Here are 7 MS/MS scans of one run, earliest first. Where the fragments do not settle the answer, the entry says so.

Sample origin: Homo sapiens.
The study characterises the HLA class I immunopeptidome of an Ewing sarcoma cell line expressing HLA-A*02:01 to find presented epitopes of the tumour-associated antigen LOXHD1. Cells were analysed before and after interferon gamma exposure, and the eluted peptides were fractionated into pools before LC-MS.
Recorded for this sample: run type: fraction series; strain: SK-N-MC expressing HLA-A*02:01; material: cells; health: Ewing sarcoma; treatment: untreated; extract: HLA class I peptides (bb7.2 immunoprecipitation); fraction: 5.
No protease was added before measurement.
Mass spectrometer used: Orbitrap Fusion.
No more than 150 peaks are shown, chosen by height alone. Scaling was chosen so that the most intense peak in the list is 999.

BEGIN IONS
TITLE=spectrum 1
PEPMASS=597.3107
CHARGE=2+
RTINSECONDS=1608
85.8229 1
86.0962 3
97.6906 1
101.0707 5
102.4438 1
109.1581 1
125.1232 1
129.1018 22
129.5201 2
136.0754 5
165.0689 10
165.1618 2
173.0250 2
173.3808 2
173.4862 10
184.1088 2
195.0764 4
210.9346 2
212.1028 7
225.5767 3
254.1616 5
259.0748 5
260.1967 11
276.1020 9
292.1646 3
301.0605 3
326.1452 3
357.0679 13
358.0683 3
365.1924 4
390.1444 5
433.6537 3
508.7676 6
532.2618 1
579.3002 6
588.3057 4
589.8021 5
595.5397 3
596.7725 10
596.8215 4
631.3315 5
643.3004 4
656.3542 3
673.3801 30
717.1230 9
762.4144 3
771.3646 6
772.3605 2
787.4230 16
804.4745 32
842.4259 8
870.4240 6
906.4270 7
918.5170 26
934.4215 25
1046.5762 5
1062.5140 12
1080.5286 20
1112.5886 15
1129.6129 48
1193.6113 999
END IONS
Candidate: M(ox)QNPRQYKI
ID confidence: 90%
Precursor mass error: +3.8 ppm
Explained intensity: 80%
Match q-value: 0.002
Protein: Small ribosomal subunit protein uS13 (RPS18, P62269)
Peak identities: L/I immonium 86.0962, Q immonium 101.0707, Y immonium 136.0754, b2-CH4SO 212.1028, b2-NH3 259.0748, y2 260.1967, b2 276.1020, b3-CH4SO 326.1452, b3 390.1444, b5-CH4SO 579.3002, precursor-H2O^2 588.3057, b5 643.3004, b6 771.3646, y6 804.4745, b7-CH4SO 870.4240, a7 906.4270, y7 918.5170, b7 934.4215, y8 1046.5762, b8 1062.5140, precursor 1193.6113

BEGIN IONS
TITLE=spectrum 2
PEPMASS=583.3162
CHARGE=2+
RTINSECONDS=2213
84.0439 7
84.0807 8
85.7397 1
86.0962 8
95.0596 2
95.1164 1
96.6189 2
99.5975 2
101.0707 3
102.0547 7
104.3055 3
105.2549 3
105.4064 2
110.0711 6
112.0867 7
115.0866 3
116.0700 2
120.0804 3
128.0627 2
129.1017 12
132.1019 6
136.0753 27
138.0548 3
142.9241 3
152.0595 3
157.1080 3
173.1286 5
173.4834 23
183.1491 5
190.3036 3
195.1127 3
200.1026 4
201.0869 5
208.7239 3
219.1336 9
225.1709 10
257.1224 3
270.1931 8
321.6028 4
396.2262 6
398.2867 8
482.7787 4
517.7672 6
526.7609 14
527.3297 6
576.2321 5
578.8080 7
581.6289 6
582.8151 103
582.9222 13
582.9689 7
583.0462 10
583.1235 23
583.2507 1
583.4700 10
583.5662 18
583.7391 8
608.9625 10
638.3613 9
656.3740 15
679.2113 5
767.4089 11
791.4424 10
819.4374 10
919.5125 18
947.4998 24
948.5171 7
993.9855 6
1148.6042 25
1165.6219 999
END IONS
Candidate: RLKEEYQSL
ID confidence: 80%
Peak identities: E-H2O immonium 84.0439, K-NH3 immonium 84.0807, L/I immonium 86.0962, Q immonium 101.0707, E immonium 102.0547, R-NH3 immonium 112.0867, y1 132.1019, Y immonium 136.0753, y2 219.1336, b2 270.1931, b3 398.2867, b8^2 517.7672, b4 527.3297, b5-H2O 638.3613, b5 656.3740, a6 791.4424, b6 819.4374, b7 947.4998, precursor 1165.6219

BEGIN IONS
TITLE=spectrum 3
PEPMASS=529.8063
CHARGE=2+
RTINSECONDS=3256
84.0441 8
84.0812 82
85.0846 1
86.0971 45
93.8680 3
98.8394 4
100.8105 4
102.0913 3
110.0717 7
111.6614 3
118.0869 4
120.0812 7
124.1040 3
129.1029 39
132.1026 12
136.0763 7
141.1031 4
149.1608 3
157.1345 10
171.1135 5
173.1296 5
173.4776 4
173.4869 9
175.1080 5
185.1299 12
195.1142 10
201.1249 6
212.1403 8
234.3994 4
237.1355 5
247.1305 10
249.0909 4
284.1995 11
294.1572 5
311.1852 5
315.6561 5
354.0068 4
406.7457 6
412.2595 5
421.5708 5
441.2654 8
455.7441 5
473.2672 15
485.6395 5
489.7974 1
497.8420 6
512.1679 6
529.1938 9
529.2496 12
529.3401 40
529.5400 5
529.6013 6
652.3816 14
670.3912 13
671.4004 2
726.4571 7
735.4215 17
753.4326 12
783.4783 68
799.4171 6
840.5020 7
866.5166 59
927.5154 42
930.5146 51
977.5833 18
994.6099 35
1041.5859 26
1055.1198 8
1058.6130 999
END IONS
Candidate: KM(ox)GPRILDL
ID confidence: 90%
Precursor mass error: +2.5 ppm
Explained intensity: 18%
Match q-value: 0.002
Protein: Leucine--tRNA ligase, cytoplasmic (LARS1, Q9P2J5)
Peak identities: K-NH3 immonium 84.0812, K-NH3 immonium+i 85.0846, L/I immonium 86.0971, y1 132.1026, b2-CH4SO 212.1403, y2 247.1305, b7^2 406.7457, b8-NH3^2 455.7441, y6 726.4571, y7 783.4783, b8 927.5154, y8 930.5146

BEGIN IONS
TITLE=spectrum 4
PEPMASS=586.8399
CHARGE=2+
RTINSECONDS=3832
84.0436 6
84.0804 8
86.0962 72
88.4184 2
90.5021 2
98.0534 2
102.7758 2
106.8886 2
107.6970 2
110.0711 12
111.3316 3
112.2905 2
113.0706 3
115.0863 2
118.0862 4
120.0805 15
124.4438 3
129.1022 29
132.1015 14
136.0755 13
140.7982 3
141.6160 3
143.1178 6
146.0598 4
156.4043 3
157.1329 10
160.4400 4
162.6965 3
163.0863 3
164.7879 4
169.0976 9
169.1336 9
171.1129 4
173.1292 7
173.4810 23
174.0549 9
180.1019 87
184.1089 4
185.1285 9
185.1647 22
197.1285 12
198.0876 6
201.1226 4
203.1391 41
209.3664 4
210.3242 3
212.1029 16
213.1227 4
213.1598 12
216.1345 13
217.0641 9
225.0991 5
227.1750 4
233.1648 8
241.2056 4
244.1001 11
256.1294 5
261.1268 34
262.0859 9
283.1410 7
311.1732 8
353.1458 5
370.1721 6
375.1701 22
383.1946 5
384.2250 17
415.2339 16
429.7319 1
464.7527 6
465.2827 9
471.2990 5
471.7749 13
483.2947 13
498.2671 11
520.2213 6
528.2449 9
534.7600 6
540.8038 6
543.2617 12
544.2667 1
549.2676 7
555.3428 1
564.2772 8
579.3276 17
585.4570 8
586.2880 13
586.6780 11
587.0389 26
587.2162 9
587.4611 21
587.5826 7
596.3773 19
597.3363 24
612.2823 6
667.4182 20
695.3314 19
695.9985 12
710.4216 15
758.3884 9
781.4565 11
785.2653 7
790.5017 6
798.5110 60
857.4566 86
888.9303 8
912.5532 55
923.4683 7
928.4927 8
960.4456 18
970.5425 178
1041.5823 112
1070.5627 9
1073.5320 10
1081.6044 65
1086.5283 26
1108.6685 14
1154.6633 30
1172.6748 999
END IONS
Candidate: IM(ox)NPASKVIAL
ID confidence: 99%
Precursor mass error: +1.5 ppm
Explained intensity: 65%
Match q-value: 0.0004
Peak identities: K-NH3 immonium 84.0804, L/I immonium 86.0962, y1 132.1015, y2-H2O 185.1285, b2-CH4SO 197.1285, y2 203.1391, internal-PAS 256.1294, b2 261.1268, internal-NPA 283.1410, b3-CH4SO 311.1732, internal-NPAS 370.1721, b3 375.1701, internal-PASK 384.2250, internal-PASKV 483.2947, b5 543.2617, b5+i 544.2667, internal-PASKVI 596.3773, b6-H2O 612.2823, b7 758.3884, y8 798.5110, b8 857.4566, y9 912.5532, b9 970.5425, b10 1041.5823, precursor 1172.6748

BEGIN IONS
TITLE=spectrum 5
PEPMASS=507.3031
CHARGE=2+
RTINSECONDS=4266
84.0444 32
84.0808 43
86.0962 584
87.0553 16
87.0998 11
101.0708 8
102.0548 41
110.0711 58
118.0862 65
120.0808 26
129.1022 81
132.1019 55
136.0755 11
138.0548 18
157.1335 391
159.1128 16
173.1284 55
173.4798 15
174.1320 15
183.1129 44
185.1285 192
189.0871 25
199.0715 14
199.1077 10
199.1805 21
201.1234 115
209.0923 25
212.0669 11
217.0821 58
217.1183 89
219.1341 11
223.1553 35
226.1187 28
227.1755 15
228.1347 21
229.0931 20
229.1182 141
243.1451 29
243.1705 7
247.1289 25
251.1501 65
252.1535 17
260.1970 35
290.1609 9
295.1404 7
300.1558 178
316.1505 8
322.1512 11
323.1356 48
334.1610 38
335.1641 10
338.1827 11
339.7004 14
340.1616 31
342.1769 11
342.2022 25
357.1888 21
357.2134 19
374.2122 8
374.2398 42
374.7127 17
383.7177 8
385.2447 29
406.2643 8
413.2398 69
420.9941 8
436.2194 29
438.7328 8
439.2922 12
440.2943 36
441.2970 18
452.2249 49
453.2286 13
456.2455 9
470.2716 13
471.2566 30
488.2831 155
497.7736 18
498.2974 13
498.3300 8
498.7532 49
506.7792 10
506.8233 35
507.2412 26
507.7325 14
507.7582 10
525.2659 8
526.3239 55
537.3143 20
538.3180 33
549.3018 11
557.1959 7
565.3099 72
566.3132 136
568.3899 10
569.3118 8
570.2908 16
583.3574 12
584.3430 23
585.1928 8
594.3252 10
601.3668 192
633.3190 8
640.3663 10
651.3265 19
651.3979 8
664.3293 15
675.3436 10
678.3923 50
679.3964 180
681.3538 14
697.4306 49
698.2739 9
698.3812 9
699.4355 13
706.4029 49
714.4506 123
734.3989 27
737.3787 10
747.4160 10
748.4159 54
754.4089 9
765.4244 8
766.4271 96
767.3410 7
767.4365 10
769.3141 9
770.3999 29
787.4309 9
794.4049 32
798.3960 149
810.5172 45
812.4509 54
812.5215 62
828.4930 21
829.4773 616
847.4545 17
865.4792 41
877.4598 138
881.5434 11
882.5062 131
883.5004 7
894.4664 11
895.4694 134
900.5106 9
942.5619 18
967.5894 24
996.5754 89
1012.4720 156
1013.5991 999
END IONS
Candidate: ALDLLNNKL
ID confidence: 99%
Precursor mass error: -0.0 ppm
Explained intensity: 58%
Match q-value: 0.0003
Protein: HEAT repeat-containing protein 1 (HEATR1, Q9H583)
Peak identities: K-NH3 immonium 84.0808, L/I immonium 86.0962, N immonium 87.0553, L/I immonium+i 87.0998, y1 132.1019, a2 157.1335, b2 185.1285, internal-LL-CO 199.1805, internal-LD-CO 201.1234, internal-LL 227.1755, internal-LN 228.1347, internal-NN 229.0931, internal-LD 229.1182, internal-NK 243.1451, y2-NH3 243.1705, y2 260.1970, b3 300.1558, internal-LNN 342.1769, internal-LDL 342.2022, internal-NNK 357.1888, y3-NH3 357.2134, y3 374.2398, a4 385.2447, b4 413.2398, internal-DLLN 456.2455, y4-H2O 470.2716, y4-NH3 471.2566, y4 488.2831, precursor-H2O^2 498.2974, a5 498.3300, b5 526.3239, y5-NH3 584.3430, y5 601.3668, b6 640.3663, y6-NH3 697.4306, y6 714.4506, b7-NH3 737.3787, b7 754.4089, y7-NH3 812.4509, y7 829.4773, b8-NH3 865.4792, b8 882.5062, y8 942.5619, precursor 1013.5991

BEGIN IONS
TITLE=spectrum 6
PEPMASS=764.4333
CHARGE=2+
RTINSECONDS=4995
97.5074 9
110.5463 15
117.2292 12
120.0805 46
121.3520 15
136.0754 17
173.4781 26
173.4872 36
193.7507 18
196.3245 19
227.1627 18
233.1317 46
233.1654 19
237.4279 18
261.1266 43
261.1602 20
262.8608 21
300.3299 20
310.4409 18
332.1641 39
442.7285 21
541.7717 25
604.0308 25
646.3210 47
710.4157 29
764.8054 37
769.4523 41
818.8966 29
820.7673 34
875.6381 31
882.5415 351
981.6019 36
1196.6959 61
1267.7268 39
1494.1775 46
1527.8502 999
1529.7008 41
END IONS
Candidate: M(ox)IALKPVLQAWLE
ID confidence: 90%
Precursor mass error: -0.7 ppm
Explained intensity: 70%
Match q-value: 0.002
Protein: POU domain, class 4, transcription factor 3 (POU4F3, Q15319)
Peak identities: a2 233.1317, b2 261.1266, b3 332.1641, y5 646.3210, b7 769.4523, b8 882.5415, y10 1196.6959, b11 1267.7268, precursor 1527.8502

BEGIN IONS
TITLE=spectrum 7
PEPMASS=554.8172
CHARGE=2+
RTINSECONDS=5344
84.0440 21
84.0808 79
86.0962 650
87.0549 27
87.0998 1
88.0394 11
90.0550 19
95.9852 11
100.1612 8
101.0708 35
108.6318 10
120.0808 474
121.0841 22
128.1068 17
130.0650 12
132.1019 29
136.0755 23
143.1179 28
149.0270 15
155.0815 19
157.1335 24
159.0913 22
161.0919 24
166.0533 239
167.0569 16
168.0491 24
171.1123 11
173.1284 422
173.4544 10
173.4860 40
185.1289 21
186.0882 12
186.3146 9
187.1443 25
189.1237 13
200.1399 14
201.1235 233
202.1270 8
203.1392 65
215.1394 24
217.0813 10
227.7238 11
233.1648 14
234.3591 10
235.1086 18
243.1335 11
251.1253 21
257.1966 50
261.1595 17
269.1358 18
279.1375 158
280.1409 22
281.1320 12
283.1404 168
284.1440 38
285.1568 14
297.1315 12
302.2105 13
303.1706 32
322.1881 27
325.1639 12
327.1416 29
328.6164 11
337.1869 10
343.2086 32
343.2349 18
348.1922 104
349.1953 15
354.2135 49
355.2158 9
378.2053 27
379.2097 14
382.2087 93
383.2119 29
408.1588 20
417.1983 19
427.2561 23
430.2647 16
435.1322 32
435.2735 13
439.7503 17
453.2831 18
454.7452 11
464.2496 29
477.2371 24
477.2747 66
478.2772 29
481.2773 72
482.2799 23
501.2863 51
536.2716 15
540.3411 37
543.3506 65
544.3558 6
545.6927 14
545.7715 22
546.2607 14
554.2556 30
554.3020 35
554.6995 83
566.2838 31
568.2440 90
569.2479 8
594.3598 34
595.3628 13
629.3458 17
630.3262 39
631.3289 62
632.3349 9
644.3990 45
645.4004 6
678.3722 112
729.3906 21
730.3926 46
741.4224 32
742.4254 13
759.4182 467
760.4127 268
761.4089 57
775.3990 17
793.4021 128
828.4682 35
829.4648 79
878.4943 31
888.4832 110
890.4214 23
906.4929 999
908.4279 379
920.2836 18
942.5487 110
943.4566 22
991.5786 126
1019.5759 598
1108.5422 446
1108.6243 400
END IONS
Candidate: KTISLTDFLA
ID confidence: 99%
Precursor mass error: +2.0 ppm
Explained intensity: 47%
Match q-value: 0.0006
Protein: Eukaryotic translation initiation factor 4B (EIF4B, P23588)
Peak identities: K-NH3 immonium 84.0808, L/I immonium 86.0962, L/I immonium+i 87.0998, D immonium 88.0394, y1 90.0550, F immonium 120.0808, F immonium+i 121.0841, y2-H2O 185.1289, internal-TI-CO 187.1443, y2 203.1392, internal-TI 215.1394, internal-TD 217.0813, internal-FL-CO 233.1648, internal-FL 261.1595, b3 343.2349, internal-SLTD 417.1983, b4 430.2647, internal-LTDF 477.2371, b9-H2O^2 501.2863, b5 543.3506, b5+i 544.3558, y5 566.2838, b6 644.3990, b6+i 645.4004, b7-H2O 741.4224, b7-H2O+i 742.4254, b7 759.4182, a8 878.4943, b8-H2O 888.4832, b8 906.4929, a9 991.5786, b9 1019.5759, precursor 1108.6243
Likely co-fragmented peptide: SLFPGQVVIM(ox), charge 2, m/z 553.80; its peaks: y1 166.0533, b2 201.1235, y2 279.1375, b3 348.1922, y3 378.2053, y4 477.2747, b6 630.3262, b7 729.3906